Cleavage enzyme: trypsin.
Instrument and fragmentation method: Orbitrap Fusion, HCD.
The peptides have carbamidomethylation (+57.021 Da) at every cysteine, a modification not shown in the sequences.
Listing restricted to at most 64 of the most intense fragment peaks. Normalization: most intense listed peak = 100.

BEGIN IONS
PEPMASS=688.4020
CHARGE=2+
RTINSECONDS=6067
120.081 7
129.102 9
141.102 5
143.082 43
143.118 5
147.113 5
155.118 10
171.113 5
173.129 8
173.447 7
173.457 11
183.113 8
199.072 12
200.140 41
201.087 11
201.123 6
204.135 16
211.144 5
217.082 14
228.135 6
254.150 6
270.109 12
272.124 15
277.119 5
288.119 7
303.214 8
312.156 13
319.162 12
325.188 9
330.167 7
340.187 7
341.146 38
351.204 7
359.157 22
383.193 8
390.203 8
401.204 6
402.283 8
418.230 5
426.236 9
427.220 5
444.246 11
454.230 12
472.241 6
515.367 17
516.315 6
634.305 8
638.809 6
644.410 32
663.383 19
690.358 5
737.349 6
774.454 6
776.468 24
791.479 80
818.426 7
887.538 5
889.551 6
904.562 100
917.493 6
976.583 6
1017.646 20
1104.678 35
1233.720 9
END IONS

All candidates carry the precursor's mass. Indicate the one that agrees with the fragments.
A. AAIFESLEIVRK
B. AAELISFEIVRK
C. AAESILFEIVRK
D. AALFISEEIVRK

AAESILFEIVRK, candidate C.

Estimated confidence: 99%
Fragment ions: F immonium = 120.081, y1-H2O = 129.102, b2 = 143.082, y1 = 147.113, int(SI-CO) = 173.129, int(SI-H2O) = 183.113, int(ES-H2O) = 199.072, int(AE) = 201.087, int(SI) = 201.123, int(ES) = 217.082, int(AES-H2O) = 270.109, b3 = 272.124, int(FE) = 277.119, int(AES) = 288.119, y2 = 303.214, int(ESI-H2O) = 312.156, int(ESI) = 330.167, b4-H2O = 341.146, b4 = 359.157, int(LFE) = 390.203, int(AESI) = 401.204, y3 = 402.283, a5 = 444.246, b5-H2O = 454.230, b5 = 472.241, y4 = 515.367, y5 = 644.410, y6-NH3 = 774.454, y6 = 791.479, y7-NH3 = 887.538, y7 = 904.562, y8 = 1017.646, y9 = 1104.678, y10 = 1233.720